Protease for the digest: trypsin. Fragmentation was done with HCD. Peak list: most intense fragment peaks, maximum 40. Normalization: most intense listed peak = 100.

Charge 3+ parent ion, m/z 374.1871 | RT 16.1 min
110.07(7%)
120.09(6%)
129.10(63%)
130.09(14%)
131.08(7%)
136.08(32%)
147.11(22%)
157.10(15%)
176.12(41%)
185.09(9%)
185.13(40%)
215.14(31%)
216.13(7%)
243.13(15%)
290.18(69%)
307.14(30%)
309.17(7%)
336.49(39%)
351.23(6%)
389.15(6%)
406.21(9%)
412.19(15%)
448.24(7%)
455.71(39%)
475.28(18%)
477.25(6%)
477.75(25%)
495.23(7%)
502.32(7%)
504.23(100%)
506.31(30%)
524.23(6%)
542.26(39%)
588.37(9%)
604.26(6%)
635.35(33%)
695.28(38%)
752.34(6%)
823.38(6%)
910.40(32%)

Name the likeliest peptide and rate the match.
LPSKC[Carbamidomethyl]EVC[Carbamidomethyl]K
Confidence in the match: very strong

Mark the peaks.
m/z 147.11: y1
m/z 307.14: y2
m/z 406.21: y3
m/z 695.28: y5
m/z 823.38: y6
m/z 412.19: y6^2
m/z 910.40: y7
m/z 455.71: y7^2
m/z 504.23: y8^2
m/z 336.49: y8^3
m/z 129.10: y1-H2O
m/z 130.09: y1-NH3
m/z 495.23: y8-H2O^2
m/z 389.15: internal C[Carbamidomethyl]EV